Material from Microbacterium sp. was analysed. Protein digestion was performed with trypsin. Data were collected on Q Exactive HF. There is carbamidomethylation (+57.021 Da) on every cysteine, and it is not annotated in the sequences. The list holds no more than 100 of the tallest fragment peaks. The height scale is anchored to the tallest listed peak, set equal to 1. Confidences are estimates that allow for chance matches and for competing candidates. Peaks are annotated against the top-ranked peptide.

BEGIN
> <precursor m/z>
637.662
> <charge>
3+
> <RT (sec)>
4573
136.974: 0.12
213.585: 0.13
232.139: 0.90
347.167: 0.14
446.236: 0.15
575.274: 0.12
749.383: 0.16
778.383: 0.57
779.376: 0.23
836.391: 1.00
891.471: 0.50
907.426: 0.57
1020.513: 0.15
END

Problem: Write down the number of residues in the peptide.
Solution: A total of 19 residues.

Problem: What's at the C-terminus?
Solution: R, that is, arginine.

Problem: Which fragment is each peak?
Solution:
y2	232.139
y3	347.167
y4	446.236
y5	575.274
b8	778.383
y7	779.376
y8	836.391
b9	891.471
y9	907.426
y10	1020.513

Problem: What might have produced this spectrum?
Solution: AAIGEHAQLLAGGFEVDGR (confidence 0.99)

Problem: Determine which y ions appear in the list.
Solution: y2, y3, y4, y5, y7, y8, y9 and y10.

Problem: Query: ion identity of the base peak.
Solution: At m/z 836.391: y8, corresponding to the last 8 residues (GGFEVDGR), charge 1+.

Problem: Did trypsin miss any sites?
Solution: It has none.